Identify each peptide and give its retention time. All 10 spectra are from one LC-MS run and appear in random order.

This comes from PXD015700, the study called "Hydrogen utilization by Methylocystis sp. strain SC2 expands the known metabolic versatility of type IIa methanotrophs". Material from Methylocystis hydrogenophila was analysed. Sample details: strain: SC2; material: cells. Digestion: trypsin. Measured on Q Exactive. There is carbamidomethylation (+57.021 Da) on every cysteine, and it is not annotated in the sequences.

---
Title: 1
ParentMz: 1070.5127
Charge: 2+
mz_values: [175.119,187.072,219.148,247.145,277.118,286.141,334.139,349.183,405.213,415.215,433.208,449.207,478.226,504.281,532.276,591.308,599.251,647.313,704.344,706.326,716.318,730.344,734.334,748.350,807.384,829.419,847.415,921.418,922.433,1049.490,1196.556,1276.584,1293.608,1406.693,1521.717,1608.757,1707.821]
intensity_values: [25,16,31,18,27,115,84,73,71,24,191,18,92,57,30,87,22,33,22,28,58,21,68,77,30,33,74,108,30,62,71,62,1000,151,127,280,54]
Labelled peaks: [(175.119, "y1"), (187.072, "int. GE"), (219.148, "int. FV-CO"), (247.145, "int. FV"), (277.118, "int. EF"), (286.141, "b3"), (334.139, "int. GEF"), (349.183, "y3"), (405.213, "a4"), (433.208, "b4"), (449.207, "int. FVSD"), (478.226, "y4"), (504.281, "a5"), (532.276, "b5"), (591.308, "y5"), (647.313, "y11^2"), (716.318, "b7-H2O"), (734.334, "b7"), (807.384, "y7"), (829.419, "b8-H2O"), (847.415, "b8"), (921.418, "y8"), (1049.490, "y9"), (1196.556, "y10"), (1276.584, "y11-NH3"), (1293.608, "y11"), (1406.693, "y12"), (1521.717, "y13"), (1608.757, "y14"), (1707.821, "y15")]
Suggested sequence: VGEFVSDLPFQNTDIESSR (confident, 99%)
Retention time: 87.3 min

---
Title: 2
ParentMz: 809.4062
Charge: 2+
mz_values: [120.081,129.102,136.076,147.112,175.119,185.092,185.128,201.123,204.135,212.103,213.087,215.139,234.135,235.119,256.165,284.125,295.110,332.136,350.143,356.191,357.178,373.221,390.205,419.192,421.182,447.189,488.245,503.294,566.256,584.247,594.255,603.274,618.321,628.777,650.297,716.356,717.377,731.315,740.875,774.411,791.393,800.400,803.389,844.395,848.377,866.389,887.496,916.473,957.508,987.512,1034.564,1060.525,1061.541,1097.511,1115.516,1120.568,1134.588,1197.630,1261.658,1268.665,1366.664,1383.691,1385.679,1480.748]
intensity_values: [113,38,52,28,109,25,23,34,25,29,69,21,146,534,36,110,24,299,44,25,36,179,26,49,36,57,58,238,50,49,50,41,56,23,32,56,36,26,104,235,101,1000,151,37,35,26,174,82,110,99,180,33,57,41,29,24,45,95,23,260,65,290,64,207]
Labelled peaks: [(120.081, "Imm-F"), (136.076, "Imm-Y"), (175.119, "y1"), (185.092, "int. PD-CO"), (201.123, "int. LS"), (213.087, "int. PD"), (235.119, "b2"), (284.125, "int. PDA"), (332.136, "b3-H2O"), (350.143, "b3"), (421.182, "b4"), (447.189, "int. PDAY"), (503.294, "y4"), (584.247, "b5"), (594.255, "int. PDAYF"), (618.321, "y5"), (731.315, "b6"), (740.875, "y13^2"), (774.411, "y7"), (800.400, "precursor-H2O^2"), (844.395, "b7"), (887.496, "y8"), (1034.564, "y9"), (1097.511, "b10-H2O"), (1115.516, "b10"), (1197.630, "y10"), (1268.665, "y11"), (1366.664, "y12-NH3"), (1383.691, "y12"), (1480.748, "y13")]
Suggested sequence: HPDAYFLGVDLSQR (confident, 99%)
Retention time: 75.5 min

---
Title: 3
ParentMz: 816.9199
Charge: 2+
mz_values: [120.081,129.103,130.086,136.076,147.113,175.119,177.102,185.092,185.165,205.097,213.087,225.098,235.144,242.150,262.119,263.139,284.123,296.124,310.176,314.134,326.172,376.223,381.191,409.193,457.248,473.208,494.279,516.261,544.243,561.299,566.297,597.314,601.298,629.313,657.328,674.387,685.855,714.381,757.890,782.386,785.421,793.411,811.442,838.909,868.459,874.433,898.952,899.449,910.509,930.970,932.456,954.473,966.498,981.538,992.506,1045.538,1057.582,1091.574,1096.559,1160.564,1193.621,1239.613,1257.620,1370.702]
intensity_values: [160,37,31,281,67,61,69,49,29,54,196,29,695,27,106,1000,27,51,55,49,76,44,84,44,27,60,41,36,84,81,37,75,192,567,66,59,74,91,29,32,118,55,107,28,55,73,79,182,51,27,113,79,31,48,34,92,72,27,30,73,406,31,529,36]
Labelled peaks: [(120.081, "Imm-F"), (129.103, "y1-H2O"), (130.086, "y1-NH3"), (136.076, "Imm-Y"), (147.113, "y1"), (185.092, "int. PD-CO"), (213.087, "int. PD"), (235.144, "a2"), (242.150, "int. AIG"), (263.139, "b2"), (310.176, "y2"), (326.172, "int. IPD"), (376.223, "b3"), (457.248, "y3"), (473.208, "int. PDIM(ox)"), (544.243, "int. PDIM(ox)A"), (597.314, "y11-CH4SO^2"), (601.298, "y5"), (629.313, "y11^2"), (657.328, "int. PDIM(ox)AI"), (685.855, "y12^2"), (714.381, "y6"), (785.421, "y7"), (868.459, "y8-CH4SO"), (932.456, "y8"), (981.538, "y9-CH4SO"), (1045.538, "y9"), (1160.564, "y10"), (1193.621, "y11-CH4SO"), (1239.613, "y11-H2O"), (1257.620, "y11"), (1370.702, "y12")]
Suggested sequence: VYIPDIM(ox)AIGSFYK (confident, 99%)
Likely also present: GFGFIQPDAGGQDVFVHISAVER, charge 3, m/z 816.08; its peaks: y1 175.119, b2 205.097, b3 262.119, y5 561.299, y6 674.387, y7 811.442, y8 910.509, y9 1057.582
Retention time: 100.6 min

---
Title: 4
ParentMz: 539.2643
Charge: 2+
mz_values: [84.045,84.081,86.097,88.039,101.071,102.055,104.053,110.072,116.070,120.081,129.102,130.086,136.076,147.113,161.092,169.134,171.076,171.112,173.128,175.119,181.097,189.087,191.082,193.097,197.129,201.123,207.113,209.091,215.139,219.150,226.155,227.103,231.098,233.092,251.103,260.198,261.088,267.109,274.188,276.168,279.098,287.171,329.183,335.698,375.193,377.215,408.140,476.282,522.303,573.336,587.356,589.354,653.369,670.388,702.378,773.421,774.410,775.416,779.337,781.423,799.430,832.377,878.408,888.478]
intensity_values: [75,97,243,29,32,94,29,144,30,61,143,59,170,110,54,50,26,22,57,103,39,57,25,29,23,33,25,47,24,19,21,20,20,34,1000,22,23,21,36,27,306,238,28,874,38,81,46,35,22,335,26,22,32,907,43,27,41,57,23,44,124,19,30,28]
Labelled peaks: [(84.045, "Imm-E-H2O"), (88.039, "a1"), (102.055, "Imm-E"), (136.076, "Imm-Y"), (169.134, "int. PV-CO"), (173.128, "int. VT-CO"), (175.119, "y1"), (197.129, "int. PV"), (201.123, "int. VT"), (209.091, "int. EP-H2O"), (227.103, "int. EP"), (251.103, "a2"), (261.088, "b2-H2O"), (276.168, "y2"), (279.098, "b2"), (287.171, "y5^2"), (335.698, "y6^2"), (377.215, "y3"), (408.140, "b3"), (476.282, "y4"), (573.336, "y5"), (670.388, "y6"), (781.423, "y7-H2O"), (799.430, "y7")]
Suggested sequence: DYEPPVTTR (confident, 99%)
Retention time: 34.1 min

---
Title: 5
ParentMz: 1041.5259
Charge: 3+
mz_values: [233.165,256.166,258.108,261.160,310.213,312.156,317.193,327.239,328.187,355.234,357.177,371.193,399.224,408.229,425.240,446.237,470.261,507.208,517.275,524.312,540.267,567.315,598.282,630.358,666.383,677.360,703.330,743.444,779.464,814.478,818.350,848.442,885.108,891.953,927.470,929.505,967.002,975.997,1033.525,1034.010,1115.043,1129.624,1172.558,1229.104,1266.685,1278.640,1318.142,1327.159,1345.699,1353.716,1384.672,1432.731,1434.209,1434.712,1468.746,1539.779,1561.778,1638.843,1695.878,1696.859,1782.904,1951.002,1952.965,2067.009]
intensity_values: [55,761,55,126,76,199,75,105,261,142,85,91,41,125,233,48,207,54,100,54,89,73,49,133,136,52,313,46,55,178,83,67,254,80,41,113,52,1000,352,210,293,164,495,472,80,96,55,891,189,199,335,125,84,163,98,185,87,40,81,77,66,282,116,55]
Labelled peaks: [(256.166, "b3"), (310.213, "int. PVL"), (312.156, "int. VDP"), (317.193, "y3"), (327.239, "a4"), (328.187, "int. IVD"), (355.234, "b4"), (399.224, "int. AIVD"), (425.240, "int. IVDP"), (446.237, "y4"), (470.261, "b5"), (507.208, "int. LDYD"), (517.275, "y5"), (567.315, "b6"), (630.358, "y6"), (666.383, "b7"), (677.360, "y13^2"), (703.330, "int. PVLDYD"), (743.444, "y7"), (779.464, "b8"), (814.478, "y8"), (848.442, "y17^2"), (891.953, "y18^2"), (927.470, "y19^2"), (929.505, "y9"), (967.002, "y20-H2O^2"), (975.997, "y20^2"), (1033.525, "y21^2"), (1115.043, "y22^2"), (1129.624, "y11"), (1172.558, "y23^2"), (1229.104, "y24^2"), (1266.685, "y12"), (1278.640, "y25^2"), (1318.142, "y26-H2O^2"), (1327.159, "y26^2"), (1353.716, "y13"), (1384.672, "y27^2"), (1434.209, "y28^2"), (1434.712, "y28^2+i"), (1468.746, "y14"), (1539.779, "y15"), (1638.843, "y16"), (1695.878, "y17"), (1782.904, "y18"), (1951.002, "y20")]
Suggested sequence: AAIVDPVLDYDPASGVADSHSIDAILAEAAR (confident, 99%)
Likely also present: LFFLESPTNPGLEVYDLK, charge 2, m/z 1041.54; its peaks: b2 261.160, b3 408.229, y12 1345.699, y13 1432.731, y14 1561.778
Retention time: 110.7 min

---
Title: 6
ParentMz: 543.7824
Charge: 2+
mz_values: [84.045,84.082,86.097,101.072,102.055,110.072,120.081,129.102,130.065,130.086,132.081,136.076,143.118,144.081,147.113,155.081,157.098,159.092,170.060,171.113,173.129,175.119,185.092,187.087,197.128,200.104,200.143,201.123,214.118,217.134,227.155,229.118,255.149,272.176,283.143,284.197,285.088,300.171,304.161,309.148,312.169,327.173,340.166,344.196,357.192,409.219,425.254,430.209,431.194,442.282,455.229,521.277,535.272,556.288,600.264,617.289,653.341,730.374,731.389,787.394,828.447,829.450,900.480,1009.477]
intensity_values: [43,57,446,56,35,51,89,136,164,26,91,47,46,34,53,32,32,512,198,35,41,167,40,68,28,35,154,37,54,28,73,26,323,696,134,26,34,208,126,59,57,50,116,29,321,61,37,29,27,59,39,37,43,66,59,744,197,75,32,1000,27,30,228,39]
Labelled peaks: [(84.045, "Imm-E-H2O"), (86.097, "Imm-L/I"), (102.055, "Imm-E"), (143.118, "int. LG-CO"), (157.098, "int. PS-CO"), (159.092, "Imm-W"), (171.113, "int. LG"), (175.119, "y1"), (185.092, "int. PS"), (272.176, "a2"), (284.197, "int. LGL"), (300.171, "b2"), (304.161, "y2"), (309.148, "y5^2"), (357.192, "b3"), (535.272, "precursor-NH3^2"), (600.264, "y5-NH3"), (617.289, "y5"), (730.374, "y6"), (787.394, "y7"), (900.480, "y8")]
Suggested sequence: WLGLPSEER (confident, 99%)
Retention time: 66.3 min

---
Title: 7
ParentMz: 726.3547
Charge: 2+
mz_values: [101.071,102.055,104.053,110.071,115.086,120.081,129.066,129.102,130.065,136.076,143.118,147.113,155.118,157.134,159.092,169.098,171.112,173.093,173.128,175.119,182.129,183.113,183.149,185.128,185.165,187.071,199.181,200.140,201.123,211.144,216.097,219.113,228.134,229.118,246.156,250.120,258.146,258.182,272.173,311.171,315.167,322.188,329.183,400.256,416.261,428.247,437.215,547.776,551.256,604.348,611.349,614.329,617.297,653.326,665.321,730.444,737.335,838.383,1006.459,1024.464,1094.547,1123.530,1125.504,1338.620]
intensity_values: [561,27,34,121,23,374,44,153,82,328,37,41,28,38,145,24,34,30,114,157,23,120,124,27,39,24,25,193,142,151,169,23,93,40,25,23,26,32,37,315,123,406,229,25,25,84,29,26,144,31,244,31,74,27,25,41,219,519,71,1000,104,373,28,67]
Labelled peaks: [(101.071, "Imm-Q"), (120.081, "Imm-F"), (159.092, "Imm-W"), (173.128, "a2"), (175.119, "y1"), (183.113, "b2-H2O"), (200.140, "int. QV-CO"), (201.123, "b2"), (216.097, "int. SQ"), (228.134, "int. QV"), (311.171, "b3-H2O"), (315.167, "int. SQV"), (322.188, "y2"), (329.183, "b3"), (400.256, "a4"), (428.247, "b4"), (437.215, "y3"), (551.256, "y4"), (614.329, "b5"), (617.297, "y9-H2O^2"), (737.335, "y5"), (838.383, "y6"), (1006.459, "y7-H2O"), (1024.464, "y7"), (1123.530, "y8"), (1338.620, "y10")]
Suggested sequence: LSQVWTWNDFR (confident, 99%)
Retention time: 87.7 min

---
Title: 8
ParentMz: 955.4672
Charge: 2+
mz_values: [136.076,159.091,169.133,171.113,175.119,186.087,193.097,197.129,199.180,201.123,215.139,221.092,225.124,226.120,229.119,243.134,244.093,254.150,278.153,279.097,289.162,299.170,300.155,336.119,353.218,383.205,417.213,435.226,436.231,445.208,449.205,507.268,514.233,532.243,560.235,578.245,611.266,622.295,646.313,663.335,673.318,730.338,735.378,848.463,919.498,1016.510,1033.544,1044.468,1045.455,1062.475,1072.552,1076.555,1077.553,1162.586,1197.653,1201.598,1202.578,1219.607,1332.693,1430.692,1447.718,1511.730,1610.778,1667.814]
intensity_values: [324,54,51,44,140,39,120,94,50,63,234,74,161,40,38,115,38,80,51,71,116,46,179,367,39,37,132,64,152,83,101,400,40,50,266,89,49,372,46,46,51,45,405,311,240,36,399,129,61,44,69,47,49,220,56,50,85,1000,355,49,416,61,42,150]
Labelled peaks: [(136.076, "Imm-Y"), (171.113, "int. LG"), (175.119, "y1"), (186.087, "int. NA"), (193.097, "int. GY-CO"), (201.123, "int. DL-CO"), (215.139, "a2"), (221.092, "int. GY"), (225.124, "b2-H2O"), (229.119, "int. DL"), (243.134, "b2"), (244.093, "int. EN"), (279.097, "int. YD"), (289.162, "y2"), (299.170, "int. NAL"), (300.155, "b3"), (336.119, "int. GYD"), (436.231, "y3"), (445.208, "b4-H2O"), (449.205, "int. LGYD"), (507.268, "y4"), (560.235, "b5-H2O"), (578.245, "b5"), (622.295, "y5"), (673.318, "b6-H2O"), (730.338, "b7-H2O"), (735.378, "y6"), (848.463, "y7"), (919.498, "y8"), (1016.510, "y9-NH3"), (1033.544, "y9"), (1044.468, "b10-H2O"), (1045.455, "b10-NH3"), (1062.475, "b10"), (1162.586, "y10"), (1201.598, "y11-H2O"), (1202.578, "y11-NH3"), (1219.607, "y11"), (1332.693, "y12"), (1430.692, "y13-NH3"), (1447.718, "y13"), (1610.778, "y14"), (1667.814, "y15")]
Suggested sequence: ELGYDLGENALLDAFNR (confident, 99%)
Retention time: 104.8 min

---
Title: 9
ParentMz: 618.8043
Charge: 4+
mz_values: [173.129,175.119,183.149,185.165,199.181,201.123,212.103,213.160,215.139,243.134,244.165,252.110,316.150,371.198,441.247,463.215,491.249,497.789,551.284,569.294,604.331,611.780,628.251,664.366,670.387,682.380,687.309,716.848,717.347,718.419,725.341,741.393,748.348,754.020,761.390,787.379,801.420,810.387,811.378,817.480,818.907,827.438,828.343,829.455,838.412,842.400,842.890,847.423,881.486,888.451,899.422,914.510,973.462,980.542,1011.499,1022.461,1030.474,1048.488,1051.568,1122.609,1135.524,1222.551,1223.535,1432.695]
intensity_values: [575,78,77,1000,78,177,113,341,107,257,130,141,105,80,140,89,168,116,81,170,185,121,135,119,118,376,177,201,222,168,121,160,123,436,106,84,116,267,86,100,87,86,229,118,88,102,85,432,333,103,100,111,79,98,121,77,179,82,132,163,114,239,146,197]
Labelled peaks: [(185.165, "a2"), (213.160, "b2"), (316.150, "int. SID"), (371.198, "y6^2"), (491.249, "y4"), (569.294, "b10^2"), (604.331, "y5"), (611.780, "y10^2"), (687.309, "y17^3"), (716.848, "y12^2"), (717.347, "y12^2+i"), (741.393, "y6"), (754.020, "y19^3"), (842.400, "y14^2"), (888.451, "y7"), (899.422, "y15^2"), (1030.474, "y17^2"), (1048.488, "y8"), (1135.524, "y9"), (1222.551, "y10"), (1432.695, "y12")]
Suggested sequence: LVSIDFNHNPLSSCFHLDQTK (confident, 99%)
Retention time: 86.6 min

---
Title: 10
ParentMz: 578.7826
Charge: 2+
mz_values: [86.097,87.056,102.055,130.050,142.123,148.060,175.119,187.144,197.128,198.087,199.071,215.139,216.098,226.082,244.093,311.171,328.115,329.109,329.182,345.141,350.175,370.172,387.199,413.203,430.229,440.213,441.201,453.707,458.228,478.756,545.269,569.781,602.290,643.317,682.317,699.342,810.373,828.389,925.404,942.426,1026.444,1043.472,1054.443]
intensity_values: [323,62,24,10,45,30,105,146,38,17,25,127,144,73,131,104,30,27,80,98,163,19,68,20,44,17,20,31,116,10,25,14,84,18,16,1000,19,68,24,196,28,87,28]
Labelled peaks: [(86.097, "Imm-L/I"), (87.056, "Imm-N"), (102.055, "Imm-E"), (175.119, "y1"), (187.144, "a2"), (197.128, "b2-H2O"), (198.087, "int. TN-H2O"), (215.139, "b2"), (216.098, "int. TN"), (226.082, "int. NE-H2O"), (244.093, "int. NE"), (311.171, "b3-H2O"), (329.182, "b3"), (345.141, "int. TNE"), (350.175, "y7^2"), (370.172, "y3-NH3"), (387.199, "y3"), (430.229, "a4"), (440.213, "b4-H2O"), (441.201, "b4-NH3"), (458.228, "b4"), (545.269, "y5"), (569.781, "precursor-H2O^2"), (602.290, "y6"), (810.373, "y8-H2O"), (828.389, "y8"), (925.404, "y9-NH3"), (942.426, "y9"), (1026.444, "y10-NH3"), (1043.472, "y10")]
Suggested sequence: ITNEPGSAPDR (confident, 99%)
Retention time: 16.6 min